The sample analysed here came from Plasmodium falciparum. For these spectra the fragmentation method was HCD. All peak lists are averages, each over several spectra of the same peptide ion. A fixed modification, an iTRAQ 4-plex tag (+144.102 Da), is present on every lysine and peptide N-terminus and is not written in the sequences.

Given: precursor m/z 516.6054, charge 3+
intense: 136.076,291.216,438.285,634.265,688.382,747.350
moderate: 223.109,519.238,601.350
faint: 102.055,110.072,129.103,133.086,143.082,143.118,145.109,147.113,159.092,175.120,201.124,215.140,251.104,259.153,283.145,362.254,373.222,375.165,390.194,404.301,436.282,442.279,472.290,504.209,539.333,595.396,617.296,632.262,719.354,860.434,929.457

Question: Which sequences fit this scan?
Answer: NMEDLLSYFK (confident)

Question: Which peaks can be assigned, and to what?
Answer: 291.216 y1, 438.285 y2, 601.350 y3, 688.382 y4, 259.153 b1, 390.194 b2, 519.238 b3, 634.265 b4, 747.350 b5, 860.434 b6, 929.457 b7-H2O, 719.354 a5, 201.124 internal LS, 223.109 internal SY-CO, 251.104 internal SY, 102.055 imm E, 136.076 imm Y, 145.109 intact tag